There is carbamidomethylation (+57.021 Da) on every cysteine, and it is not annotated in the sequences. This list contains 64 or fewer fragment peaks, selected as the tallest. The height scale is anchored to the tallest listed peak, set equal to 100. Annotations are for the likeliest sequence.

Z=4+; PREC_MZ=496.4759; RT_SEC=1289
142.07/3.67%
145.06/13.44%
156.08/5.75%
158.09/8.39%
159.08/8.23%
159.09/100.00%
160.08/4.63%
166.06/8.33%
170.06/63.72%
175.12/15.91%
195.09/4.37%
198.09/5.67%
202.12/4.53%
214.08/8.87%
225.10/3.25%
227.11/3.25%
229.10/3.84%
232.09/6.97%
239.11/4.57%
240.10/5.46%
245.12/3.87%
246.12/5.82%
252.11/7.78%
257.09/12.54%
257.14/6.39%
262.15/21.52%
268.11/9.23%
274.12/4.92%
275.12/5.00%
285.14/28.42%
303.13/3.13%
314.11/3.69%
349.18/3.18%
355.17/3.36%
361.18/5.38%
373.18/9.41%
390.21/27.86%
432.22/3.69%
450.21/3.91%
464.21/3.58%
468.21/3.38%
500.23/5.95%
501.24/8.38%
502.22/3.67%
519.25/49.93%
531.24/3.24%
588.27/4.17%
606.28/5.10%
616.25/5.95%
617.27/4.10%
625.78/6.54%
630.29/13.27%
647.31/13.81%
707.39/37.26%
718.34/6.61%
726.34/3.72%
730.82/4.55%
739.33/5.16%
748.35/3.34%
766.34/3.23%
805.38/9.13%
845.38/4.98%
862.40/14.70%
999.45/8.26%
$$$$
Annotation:
175.12: y1 +R
262.15: y2 +S
390.21: y3 +Q
519.25: y4 +E
647.31: y5 +Q
718.34: y6 +A
805.38: y7 +S
862.40: y8 +G
999.45: y9 +H
500.23: y9++
625.78: y11++ +NH
274.12: b2 +WS
158.09: y1-NH3
245.12: y2-NH3
373.18: y3-NH3
501.24: y4-H2O
502.22: y4-NH3
630.29: y5-NH3
845.38: y8-NH3
617.27: y11-NH3++
739.33: y13-NH3++
246.12: a2
145.06: int SG
159.08: int SA
195.09: int HG
214.08: int SGS-H2O
232.09: int SGS
252.11: int NH
275.12: int HH
303.13: int SGSA
159.09: immonium W
Sequence: WSGSASR(+0.98)NHHGSAQEQSR - 65% / WSGSASRN(+0.98)HHGSAQEQSR - 15% / WSGSASRNHHGSAQEQSR picked at isotope +1 - 10%
Precursor neutral mass: 1981.874 Da

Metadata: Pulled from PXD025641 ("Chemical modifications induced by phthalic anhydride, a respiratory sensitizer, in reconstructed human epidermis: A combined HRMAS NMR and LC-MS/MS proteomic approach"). The origin of the sample is Homo sapiens. Sample details: material: reconstructed human epidermis; treatment: phthalic anhydride (13C). Proteins were subjected to digestion with trypsin. Mass spectrometer used: Q Exactive HF.